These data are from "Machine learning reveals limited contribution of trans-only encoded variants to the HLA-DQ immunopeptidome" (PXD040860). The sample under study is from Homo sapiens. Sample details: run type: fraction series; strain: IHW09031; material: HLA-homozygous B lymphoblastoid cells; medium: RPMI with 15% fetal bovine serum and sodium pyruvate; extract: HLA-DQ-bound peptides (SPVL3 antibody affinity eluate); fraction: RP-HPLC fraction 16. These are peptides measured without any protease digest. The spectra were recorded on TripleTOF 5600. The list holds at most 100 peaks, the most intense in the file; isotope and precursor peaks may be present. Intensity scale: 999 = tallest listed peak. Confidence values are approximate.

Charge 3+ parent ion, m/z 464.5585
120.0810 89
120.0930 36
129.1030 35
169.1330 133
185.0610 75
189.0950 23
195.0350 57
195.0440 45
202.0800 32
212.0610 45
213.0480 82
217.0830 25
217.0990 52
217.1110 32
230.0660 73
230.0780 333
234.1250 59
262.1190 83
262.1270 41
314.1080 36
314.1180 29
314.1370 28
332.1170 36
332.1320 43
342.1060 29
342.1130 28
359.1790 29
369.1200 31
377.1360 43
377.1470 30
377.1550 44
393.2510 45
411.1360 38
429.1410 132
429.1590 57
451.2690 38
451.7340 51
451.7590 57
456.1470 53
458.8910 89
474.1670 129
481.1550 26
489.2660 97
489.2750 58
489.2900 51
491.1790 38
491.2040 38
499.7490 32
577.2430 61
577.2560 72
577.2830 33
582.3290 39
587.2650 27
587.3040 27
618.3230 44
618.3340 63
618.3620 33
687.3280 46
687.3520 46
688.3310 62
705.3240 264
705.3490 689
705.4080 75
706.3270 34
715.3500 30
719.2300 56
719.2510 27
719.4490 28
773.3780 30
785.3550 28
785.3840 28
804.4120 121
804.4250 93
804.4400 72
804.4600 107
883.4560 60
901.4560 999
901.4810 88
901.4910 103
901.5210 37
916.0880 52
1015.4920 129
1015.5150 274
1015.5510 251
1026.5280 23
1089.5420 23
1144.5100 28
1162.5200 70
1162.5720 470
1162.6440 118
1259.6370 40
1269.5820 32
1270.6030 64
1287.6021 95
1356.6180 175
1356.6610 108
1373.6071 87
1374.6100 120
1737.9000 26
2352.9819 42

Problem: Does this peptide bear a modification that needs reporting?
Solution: The answer is no.

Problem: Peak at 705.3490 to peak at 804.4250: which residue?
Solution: It works out to 99.0760, which fits valine (V) (residue mass 99.0684).

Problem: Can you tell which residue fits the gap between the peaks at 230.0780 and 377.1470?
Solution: The peaks are 147.0690 apart, matching phenylalanine (F) with residue mass 147.0684.

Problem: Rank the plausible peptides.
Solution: DNFNPVSEERGK
Match confidence: very strong, 99%

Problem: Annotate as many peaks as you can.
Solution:
y4: 489.2750
y5: 618.3230
y6: 705.3490
y7: 804.4250
y8: 901.4810
y9: 1015.5150
y10: 1162.5720
b2: 230.0780
b3: 377.1470
b4: 491.1790
b6: 687.3280
y1-H2O: 129.1030
y6-H2O: 687.3520
y6-NH3: 688.3310
y8-H2O: 883.4560
y9-NH3++: 499.7490
y11-NH3: 1259.6370
b2-H2O: 212.0610
b2-NH3: 213.0480
b4-NH3: 474.1670
a2: 202.0800
prec-NH3+++: 458.8910
internal FNP: 359.1790
imm(F): 120.0810

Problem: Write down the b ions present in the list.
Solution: b2, b3, b4 and b6.

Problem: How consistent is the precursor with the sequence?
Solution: Compared with the calculated m/z (464.5565), the error amounts to +4.3 ppm.